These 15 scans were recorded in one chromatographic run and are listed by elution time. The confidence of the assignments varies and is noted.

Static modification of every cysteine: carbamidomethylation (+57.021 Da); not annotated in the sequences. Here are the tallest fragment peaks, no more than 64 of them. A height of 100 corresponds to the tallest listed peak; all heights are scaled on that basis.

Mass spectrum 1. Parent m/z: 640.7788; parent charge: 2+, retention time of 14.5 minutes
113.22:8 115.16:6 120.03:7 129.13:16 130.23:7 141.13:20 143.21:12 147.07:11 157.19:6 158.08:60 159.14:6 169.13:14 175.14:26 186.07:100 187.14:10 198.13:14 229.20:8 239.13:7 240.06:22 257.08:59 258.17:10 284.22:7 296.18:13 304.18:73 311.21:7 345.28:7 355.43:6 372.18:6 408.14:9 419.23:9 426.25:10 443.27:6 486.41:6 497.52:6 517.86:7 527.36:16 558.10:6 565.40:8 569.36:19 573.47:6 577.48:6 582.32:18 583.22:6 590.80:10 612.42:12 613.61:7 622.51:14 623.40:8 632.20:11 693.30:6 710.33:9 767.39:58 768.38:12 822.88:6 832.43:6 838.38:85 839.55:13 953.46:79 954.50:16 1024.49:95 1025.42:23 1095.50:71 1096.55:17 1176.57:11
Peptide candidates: no confident match

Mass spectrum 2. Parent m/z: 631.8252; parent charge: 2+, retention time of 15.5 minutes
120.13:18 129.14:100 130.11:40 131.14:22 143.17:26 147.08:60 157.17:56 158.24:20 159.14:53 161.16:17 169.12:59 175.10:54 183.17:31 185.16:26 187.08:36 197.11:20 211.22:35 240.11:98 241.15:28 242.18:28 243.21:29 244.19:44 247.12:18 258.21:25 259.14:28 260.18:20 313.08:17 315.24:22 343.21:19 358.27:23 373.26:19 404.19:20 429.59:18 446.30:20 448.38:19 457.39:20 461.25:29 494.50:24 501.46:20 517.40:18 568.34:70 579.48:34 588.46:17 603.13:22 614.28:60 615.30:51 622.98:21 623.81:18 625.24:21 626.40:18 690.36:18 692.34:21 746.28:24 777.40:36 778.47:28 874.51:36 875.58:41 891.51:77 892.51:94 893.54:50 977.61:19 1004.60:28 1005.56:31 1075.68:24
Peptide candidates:
- VSAINSNDSNIK isolated at M+1: fairly high
Elemental formula: C51H88N16O21; Theoretical neutral mass: 1260.6310 Da; Share of listed intensity explained: 33%
Fragment annotation:
120.13 18 ?
129.14 100 y1-H2O
130.11 40 ?
131.14 22 ?
143.17 26 ?
147.08 60 y1
157.17 56 ?
158.24 20 ?
159.14 53 a2
161.16 17 ?
169.12 59 b2-H2O
175.10 54 ?
183.17 31 ?
185.16 26 ?
187.08 36 b2
197.11 20 ?
211.22 35 ?
240.11 98 b3-H2O
241.15 28 ?
242.18 28 y2-H2O
243.21 29 ?
244.19 44 ?
247.12 18 ?
258.21 25 b3
259.14 28 ?
260.18 20 y2
313.08 17 ?
315.24 22 ?
343.21 19 a4
358.27 23 ?
373.26 19 ?
404.19 20 ?
429.59 18 ?
446.30 20 y8++
448.38 19 ?
457.39 20 ?
461.25 29 y4
494.50 24 ?
501.46 20 ?
517.40 18 ?
568.34 70 ?
579.48 34 ?
588.46 17 ?
603.13 22 ?
614.28 60 ?
615.30 51 ?
622.98 21 ?
623.81 18 ?
625.24 21 ?
626.40 18 ?
690.36 18 y6
692.34 21 ?
746.28 24 ?
777.40 36 y7
778.47 28 ?
874.51 36 ?
875.58 41 ?
891.51 77 y8
892.51 94 ?
893.54 50 ?
977.61 19 ?
1004.60 28 y9
1005.56 31 ?
1075.68 24 ?

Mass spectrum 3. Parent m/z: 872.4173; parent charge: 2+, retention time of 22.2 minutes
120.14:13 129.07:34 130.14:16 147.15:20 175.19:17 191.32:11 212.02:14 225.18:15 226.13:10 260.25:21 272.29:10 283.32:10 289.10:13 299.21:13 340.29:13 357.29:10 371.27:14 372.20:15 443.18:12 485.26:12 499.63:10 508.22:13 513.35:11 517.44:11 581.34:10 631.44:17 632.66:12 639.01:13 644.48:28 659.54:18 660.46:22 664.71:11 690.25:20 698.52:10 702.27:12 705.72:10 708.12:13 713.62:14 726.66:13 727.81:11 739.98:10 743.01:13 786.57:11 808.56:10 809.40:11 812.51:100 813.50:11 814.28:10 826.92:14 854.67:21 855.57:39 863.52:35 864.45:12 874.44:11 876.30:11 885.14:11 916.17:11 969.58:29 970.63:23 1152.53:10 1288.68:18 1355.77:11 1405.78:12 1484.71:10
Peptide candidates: no confident match

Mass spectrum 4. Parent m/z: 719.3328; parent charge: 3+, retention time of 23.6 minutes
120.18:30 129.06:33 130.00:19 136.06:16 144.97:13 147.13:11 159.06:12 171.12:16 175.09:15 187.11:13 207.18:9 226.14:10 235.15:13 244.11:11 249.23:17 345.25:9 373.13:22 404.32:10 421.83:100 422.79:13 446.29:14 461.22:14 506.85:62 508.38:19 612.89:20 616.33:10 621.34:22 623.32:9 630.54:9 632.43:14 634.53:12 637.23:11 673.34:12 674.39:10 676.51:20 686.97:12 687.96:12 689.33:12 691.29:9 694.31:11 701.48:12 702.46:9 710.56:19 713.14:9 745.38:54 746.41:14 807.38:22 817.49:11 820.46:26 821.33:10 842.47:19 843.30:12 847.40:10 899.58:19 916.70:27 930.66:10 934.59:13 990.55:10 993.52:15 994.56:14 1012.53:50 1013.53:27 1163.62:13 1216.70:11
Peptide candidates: no confident match

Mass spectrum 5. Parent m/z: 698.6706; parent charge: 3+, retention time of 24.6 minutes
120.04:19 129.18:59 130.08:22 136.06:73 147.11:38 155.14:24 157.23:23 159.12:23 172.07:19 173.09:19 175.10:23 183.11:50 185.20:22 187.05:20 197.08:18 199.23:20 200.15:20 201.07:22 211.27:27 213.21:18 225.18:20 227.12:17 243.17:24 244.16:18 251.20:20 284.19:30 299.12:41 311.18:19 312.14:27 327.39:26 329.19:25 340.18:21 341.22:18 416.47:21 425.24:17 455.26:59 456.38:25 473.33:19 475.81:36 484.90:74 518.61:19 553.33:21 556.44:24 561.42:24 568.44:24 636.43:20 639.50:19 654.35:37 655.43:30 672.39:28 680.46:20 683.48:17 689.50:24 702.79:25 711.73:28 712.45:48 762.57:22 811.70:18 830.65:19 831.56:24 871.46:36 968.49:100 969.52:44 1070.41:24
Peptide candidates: no reliable match

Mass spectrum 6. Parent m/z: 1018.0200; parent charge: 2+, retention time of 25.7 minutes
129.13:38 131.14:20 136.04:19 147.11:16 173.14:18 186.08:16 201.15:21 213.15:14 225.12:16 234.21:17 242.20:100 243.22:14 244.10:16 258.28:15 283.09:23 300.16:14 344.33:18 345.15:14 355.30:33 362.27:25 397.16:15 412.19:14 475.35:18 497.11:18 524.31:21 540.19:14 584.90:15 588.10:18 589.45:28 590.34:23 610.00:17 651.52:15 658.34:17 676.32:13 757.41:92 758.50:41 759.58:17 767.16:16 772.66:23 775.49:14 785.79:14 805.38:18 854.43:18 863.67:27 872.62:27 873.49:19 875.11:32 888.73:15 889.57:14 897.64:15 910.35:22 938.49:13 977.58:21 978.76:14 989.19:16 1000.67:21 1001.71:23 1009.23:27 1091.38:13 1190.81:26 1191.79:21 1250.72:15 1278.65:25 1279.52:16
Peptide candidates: no reliable match

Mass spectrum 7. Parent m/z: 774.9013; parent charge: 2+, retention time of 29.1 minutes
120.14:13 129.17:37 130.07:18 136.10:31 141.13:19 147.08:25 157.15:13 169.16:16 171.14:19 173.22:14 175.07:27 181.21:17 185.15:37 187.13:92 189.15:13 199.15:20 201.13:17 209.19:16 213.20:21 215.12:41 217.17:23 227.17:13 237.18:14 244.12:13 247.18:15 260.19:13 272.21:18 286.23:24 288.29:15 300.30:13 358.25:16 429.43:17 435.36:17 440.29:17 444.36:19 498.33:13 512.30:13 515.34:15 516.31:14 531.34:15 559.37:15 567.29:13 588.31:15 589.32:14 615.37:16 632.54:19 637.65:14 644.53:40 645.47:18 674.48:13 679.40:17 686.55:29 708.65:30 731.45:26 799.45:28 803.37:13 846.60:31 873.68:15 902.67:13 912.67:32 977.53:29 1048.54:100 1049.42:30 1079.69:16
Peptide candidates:
- YTADSVIIATGANPR: low
Fragment annotation:
120.14 13 ?
129.17 37 ?
130.07 18 ?
136.10 31 ?
141.13 19 ?
147.08 25 ?
157.15 13 y1-H2O
169.16 16 ?
171.14 19 ?
173.22 14 ?
175.07 27 y1
181.21 17 ?
185.15 37 ?
187.13 92 ?
189.15 13 ?
199.15 20 ?
201.13 17 ?
209.19 16 ?
213.20 21 ?
215.12 41 ?
217.17 23 ?
227.17 13 ?
237.18 14 a2
244.12 13 ?
247.18 15 b2-H2O
260.19 13 ?
272.21 18 y2
286.23 24 ?
288.29 15 ?
300.30 13 ?
358.25 16 ?
429.43 17 ?
435.36 17 ?
440.29 17 y4-NH3
444.36 19 ?
498.33 13 ?
512.30 13 ?
515.34 15 ?
516.31 14 ?
531.34 15 ?
559.37 15 ?
567.29 13 ?
588.31 15 ?
589.32 14 ?
615.37 16 y6
632.54 19 ?
637.65 14 ?
644.53 40 ?
645.47 18 ?
674.48 13 ?
679.40 17 ?
686.55 29 y7
708.65 30 ?
731.45 26 ?
799.45 28 y8
803.37 13 ?
846.60 31 ?
873.68 15 ?
902.67 13 ?
912.67 32 y9
977.53 29 ?
1048.54 100 ?
1049.42 30 ?
1079.69 16 ?

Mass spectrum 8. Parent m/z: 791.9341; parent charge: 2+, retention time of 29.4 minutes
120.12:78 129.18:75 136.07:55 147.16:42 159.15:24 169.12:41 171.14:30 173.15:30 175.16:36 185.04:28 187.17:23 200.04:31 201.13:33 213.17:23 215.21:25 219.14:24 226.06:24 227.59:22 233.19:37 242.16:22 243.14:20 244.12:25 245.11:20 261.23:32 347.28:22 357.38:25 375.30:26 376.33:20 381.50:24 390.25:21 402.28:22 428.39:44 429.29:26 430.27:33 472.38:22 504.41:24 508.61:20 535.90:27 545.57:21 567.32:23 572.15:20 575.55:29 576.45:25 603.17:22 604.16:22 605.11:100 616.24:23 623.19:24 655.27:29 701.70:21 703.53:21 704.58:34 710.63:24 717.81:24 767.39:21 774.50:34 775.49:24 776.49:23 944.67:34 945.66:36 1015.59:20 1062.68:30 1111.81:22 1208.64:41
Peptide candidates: unknown

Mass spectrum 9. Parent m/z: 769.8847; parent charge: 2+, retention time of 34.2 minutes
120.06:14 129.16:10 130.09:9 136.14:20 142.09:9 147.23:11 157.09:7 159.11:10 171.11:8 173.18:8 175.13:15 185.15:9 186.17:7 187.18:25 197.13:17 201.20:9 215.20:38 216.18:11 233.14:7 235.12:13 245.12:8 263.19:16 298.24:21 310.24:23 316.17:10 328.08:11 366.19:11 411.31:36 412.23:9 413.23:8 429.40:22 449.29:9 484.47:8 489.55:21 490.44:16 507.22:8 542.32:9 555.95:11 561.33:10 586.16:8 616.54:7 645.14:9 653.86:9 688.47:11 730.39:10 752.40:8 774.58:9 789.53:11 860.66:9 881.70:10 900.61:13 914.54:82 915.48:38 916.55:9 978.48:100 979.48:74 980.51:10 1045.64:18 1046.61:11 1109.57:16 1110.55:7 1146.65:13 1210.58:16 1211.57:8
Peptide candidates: none found

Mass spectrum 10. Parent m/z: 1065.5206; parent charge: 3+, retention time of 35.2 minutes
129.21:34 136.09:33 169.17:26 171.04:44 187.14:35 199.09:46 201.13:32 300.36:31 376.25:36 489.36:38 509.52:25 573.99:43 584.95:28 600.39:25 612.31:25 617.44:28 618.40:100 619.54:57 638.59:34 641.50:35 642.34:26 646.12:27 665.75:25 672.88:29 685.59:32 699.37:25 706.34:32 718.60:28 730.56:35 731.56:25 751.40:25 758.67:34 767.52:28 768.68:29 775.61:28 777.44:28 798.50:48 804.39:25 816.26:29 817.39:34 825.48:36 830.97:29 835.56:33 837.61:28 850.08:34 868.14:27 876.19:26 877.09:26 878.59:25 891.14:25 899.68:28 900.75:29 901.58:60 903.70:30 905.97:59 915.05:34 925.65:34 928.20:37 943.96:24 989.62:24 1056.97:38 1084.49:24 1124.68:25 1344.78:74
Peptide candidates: no confident match

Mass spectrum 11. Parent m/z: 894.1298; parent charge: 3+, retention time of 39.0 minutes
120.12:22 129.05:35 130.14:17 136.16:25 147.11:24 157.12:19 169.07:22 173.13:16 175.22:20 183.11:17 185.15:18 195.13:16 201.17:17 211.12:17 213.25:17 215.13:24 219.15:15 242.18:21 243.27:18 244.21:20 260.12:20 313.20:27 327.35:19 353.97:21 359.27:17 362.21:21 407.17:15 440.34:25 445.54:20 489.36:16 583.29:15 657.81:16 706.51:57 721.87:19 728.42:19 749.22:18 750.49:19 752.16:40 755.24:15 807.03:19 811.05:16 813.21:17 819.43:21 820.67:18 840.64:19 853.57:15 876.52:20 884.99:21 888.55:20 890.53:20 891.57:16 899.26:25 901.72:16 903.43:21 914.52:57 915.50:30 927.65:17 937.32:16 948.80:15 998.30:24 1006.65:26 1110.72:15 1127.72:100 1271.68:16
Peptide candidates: no reliable match

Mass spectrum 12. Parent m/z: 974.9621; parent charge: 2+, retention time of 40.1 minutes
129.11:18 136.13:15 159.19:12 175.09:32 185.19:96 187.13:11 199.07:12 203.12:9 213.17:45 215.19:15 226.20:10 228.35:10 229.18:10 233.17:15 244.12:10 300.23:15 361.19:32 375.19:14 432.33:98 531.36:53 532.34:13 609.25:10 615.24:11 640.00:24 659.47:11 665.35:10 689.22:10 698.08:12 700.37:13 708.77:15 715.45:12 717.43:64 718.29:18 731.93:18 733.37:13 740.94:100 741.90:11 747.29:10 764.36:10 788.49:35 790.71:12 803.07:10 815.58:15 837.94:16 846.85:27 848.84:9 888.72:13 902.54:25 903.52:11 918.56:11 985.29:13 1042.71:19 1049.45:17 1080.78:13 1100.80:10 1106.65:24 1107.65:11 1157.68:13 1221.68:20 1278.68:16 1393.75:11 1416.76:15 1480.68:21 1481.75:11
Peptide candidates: unidentified

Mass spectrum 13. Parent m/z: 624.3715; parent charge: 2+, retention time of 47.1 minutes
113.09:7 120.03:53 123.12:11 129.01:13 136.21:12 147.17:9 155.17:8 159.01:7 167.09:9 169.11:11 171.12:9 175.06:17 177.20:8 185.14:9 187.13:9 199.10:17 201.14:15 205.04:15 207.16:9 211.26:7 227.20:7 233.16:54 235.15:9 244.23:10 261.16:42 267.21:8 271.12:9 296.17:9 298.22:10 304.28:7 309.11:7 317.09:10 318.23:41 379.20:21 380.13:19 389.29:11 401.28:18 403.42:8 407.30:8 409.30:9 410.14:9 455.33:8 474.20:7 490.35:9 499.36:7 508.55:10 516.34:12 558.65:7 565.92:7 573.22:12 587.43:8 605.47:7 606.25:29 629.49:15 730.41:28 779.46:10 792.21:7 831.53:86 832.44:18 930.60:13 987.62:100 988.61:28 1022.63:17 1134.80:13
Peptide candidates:
- FLVGSKNIELK: very low
- FLGVSKNIELK: very low
These differ by one swap of neighbours.
Fragment annotation (first sequence):
113.09 7 ?
120.03 53 ?
123.12 11 ?
129.01 13 y1-H2O
136.21 12 ?
147.17 9 y1
155.17 8 ?
159.01 7 ?
167.09 9 ?
169.11 11 ?
171.12 9 ?
175.06 17 ?
177.20 8 ?
185.14 9 ?
187.13 9 ?
199.10 17 ?
201.14 15 ?
205.04 15 ?
207.16 9 ?
211.26 7 ?
227.20 7 ?
233.16 54 a2
235.15 9 ?
244.23 10 ?
261.16 42 b2
267.21 8 ?
271.12 9 ?
296.17 9 ?
298.22 10 ?
304.28 7 ?
309.11 7 y5++
317.09 10 ?
318.23 41 ?
379.20 21 ?
380.13 19 ?
389.29 11 y3
401.28 18 ?
403.42 8 ?
407.30 8 ?
409.30 9 ?
410.14 9 ?
455.33 8 ?
474.20 7 ?
490.35 9 ?
499.36 7 ?
508.55 10 ?
516.34 12 ?
558.65 7 ?
565.92 7 ?
573.22 12 ?
587.43 8 ?
605.47 7 ?
606.25 29 ?
629.49 15 ?
730.41 28 ?
779.46 10 ?
792.21 7 ?
831.53 86 y7
832.44 18 y7 iso1
930.60 13 ?
987.62 100 y9
988.61 28 ?
1022.63 17 ?
1134.80 13 ?

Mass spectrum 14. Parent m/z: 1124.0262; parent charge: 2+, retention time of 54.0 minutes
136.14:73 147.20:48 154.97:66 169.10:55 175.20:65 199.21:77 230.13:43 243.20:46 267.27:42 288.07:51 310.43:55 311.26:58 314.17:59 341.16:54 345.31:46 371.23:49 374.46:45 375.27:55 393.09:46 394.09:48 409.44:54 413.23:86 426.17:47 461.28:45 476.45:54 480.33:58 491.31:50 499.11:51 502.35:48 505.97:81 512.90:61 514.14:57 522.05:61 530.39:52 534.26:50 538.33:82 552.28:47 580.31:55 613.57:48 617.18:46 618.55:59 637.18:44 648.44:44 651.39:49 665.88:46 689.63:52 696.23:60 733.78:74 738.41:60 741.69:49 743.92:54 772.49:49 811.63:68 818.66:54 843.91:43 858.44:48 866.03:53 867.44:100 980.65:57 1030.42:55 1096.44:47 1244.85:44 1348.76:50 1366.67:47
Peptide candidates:
- VYLNDYIEEQIESVDFDR: fairly high
Elemental formula: C100H147N23O36; Theoretical neutral mass: 2246.0379 Da; Error: -0.0 ppm; Share of listed intensity explained: 14%; From protein: Transcription termination/antitermination protein NusA (nusA, P57459); Residues: 87-104
Fragment annotation:
136.14 73 immonium Y
147.20 48 ?
154.97 66 ?
169.10 55 ?
175.20 65 y1
199.21 77 ?
230.13 43 ?
243.20 46 ?
267.27 42 ?
288.07 51 ?
310.43 55 ?
311.26 58 ?
314.17 59 ?
341.16 54 ?
345.31 46 ?
371.23 49 ?
374.46 45 ?
375.27 55 ?
393.09 46 ?
394.09 48 ?
409.44 54 ?
413.23 86 ?
426.17 47 ?
461.28 45 ?
476.45 54 ?
480.33 58 ?
491.31 50 ?
499.11 51 ?
502.35 48 ?
505.97 81 ?
512.90 61 ?
514.14 57 ?
522.05 61 ?
530.39 52 ?
534.26 50 ?
538.33 82 ?
552.28 47 y4
580.31 55 ?
613.57 48 ?
617.18 46 ?
618.55 59 ?
637.18 44 ?
648.44 44 ?
651.39 49 y5
665.88 46 ?
689.63 52 ?
696.23 60 ?
733.78 74 ?
738.41 60 y6
741.69 49 ?
743.92 54 ?
772.49 49 ?
811.63 68 ?
818.66 54 ?
843.91 43 ?
858.44 48 ?
866.03 53 ?
867.44 100 y7
980.65 57 y8
1030.42 55 ?
1096.44 47 ?
1244.85 44 ?
1348.76 50 ?
1366.67 47 y11

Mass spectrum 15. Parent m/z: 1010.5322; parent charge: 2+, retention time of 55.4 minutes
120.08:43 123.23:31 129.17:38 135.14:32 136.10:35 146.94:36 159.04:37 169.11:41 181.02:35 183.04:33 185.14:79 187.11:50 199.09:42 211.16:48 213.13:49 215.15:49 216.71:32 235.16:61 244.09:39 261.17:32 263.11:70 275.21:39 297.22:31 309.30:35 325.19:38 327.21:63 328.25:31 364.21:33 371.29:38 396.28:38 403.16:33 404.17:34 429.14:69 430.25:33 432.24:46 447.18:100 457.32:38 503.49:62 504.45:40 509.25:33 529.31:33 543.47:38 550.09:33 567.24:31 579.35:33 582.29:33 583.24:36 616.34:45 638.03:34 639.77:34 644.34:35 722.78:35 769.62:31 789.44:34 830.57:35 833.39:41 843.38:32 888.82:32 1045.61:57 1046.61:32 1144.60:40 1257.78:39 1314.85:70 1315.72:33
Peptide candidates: unassigned

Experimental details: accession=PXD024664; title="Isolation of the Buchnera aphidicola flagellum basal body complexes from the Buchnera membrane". The sample derives from Buchnera aphidicola str. APS (Acyrthosiphon pisum). The sample: strain: APS (symbiont of Acyrthosiphon pisum); material: Buchnera cells isolated from pea aphids; host: Acyrthosiphon pisum line LSR1, 4th instar. Cleavage enzyme: trypsin. Data acquired on Orbitrap Fusion. Fragments were measured at unit resolution, so match them within 0.5 m/z.